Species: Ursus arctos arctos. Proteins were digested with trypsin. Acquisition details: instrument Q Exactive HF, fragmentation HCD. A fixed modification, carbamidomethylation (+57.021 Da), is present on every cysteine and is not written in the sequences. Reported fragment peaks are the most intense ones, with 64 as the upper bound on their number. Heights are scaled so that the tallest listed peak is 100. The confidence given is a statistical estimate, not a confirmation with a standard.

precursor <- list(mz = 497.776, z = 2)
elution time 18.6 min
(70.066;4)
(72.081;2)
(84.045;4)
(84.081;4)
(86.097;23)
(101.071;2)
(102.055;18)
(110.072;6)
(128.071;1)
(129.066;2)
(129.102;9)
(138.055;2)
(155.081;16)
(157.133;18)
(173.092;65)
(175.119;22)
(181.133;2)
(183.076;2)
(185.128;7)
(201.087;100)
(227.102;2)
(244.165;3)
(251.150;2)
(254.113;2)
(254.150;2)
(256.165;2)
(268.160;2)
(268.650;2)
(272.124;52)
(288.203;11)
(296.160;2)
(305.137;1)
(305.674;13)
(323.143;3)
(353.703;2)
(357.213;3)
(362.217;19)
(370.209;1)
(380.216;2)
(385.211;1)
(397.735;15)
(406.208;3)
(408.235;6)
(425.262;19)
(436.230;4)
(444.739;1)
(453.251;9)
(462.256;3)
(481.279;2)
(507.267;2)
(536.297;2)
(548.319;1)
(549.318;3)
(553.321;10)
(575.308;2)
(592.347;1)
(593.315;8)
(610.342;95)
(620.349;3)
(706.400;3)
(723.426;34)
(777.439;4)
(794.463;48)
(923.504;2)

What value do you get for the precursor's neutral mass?
Take the m/z, subtract 1.00728, multiply what remains by 2, and you get 993.537 Da.

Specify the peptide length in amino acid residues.
Residue count: 9.

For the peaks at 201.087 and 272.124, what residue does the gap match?
Here the gap is 71.037, a match for alanine (A) with its residue mass of 71.037.

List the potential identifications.
AEALGQHLR
How sure: confident, 99%

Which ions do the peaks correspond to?
201.087 is b2; 610.342 is y5; 173.092 is a2; 272.124 is b3; 794.463 is y7; 723.426 is y6; 86.097 is imm(L/I); 175.119 is y1; 362.217 is y6(2+); 425.262 is y3; 157.133 is int(AL-28); 102.055 is imm(E); 397.735 is y7(2+); 305.674 is y5(2+); 288.203 is y2; 553.321 is y4; 453.251 is y8-18(2+); 593.315 is y5-17; 185.128 is int(AL); 408.235 is y3-17; 110.072 is imm(H); 777.439 is y7-17; 84.045 is imm(E-18); 436.230 is int(LGQH); 462.256 is y8(2+); 357.213 is a4; 706.400 is y6-17; 254.113 is b3-18; 101.071 is imm(Q); 268.650 is y4-17(2+); 183.076 is b2-18; 251.150 is int(HL); 353.703 is y6-17(2+); 923.504 is y8; 536.297 is y4-17; 370.209 is int(ALGQ); 385.211 is b4

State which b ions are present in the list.
b2, b3 and b4.